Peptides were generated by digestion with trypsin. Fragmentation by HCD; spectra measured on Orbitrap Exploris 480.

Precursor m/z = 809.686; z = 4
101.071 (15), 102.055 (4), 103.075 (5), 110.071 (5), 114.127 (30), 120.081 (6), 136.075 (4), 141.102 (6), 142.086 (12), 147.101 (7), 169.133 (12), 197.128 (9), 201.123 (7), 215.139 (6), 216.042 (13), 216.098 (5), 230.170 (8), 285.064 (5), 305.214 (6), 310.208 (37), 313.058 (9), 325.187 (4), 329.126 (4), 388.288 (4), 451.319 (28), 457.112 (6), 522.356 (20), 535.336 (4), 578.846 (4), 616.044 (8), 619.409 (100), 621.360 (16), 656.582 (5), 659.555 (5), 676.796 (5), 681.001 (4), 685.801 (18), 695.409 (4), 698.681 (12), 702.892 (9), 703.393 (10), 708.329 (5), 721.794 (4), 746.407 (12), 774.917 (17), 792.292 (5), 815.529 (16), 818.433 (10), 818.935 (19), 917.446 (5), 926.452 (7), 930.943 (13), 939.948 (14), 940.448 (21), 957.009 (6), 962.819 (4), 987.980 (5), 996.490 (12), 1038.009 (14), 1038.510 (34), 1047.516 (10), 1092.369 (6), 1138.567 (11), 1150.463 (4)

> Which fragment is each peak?
y1 at 451.319 | y2 at 522.356 | y3 at 619.409 | y3(2+) at 310.208 | y5 at 815.529 | b4(2+) at 535.336 | b6(2+) at 621.360 | b7(2+) at 702.892 | b8(2+) at 746.407 | b9(2+) at 774.917 | b10(2+) at 818.433 | b11(2+) at 939.948 | b12(2+) at 996.490 | b11-H2O(2+) at 930.943 | b12-NH3(2+) at 987.980 | b13-H2O(2+) at 1038.009 | b13-NH3(2+) at 1038.510 | b15-NH3(2+) at 1138.567 | internal-PV-CO at 169.133 | internal-PV at 197.128 | internal-LS at 201.123 | internal-LT at 215.139 | internal-SQ at 216.098 | internal-QPV at 325.187 | Imm-Q at 101.071 | Imm-F at 120.081 | Imm-Y at 136.075 | Imm-Y(ph) at 216.042 | whole tag at 305.214 | b7(2+)+i at 703.393 | b10(2+)+i at 818.935 | b11(2+)+i at 940.448

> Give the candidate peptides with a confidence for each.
{"(+304.21)-FK(+304.21)ANGDYSGSY(+79.97)LTLSQPVPAK(+304.21)": "very strong, 98%"}

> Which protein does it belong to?
Pleckstrin homology-like domain family B member 2 (PHLDB2, Q86SQ0), residues 49 to 69.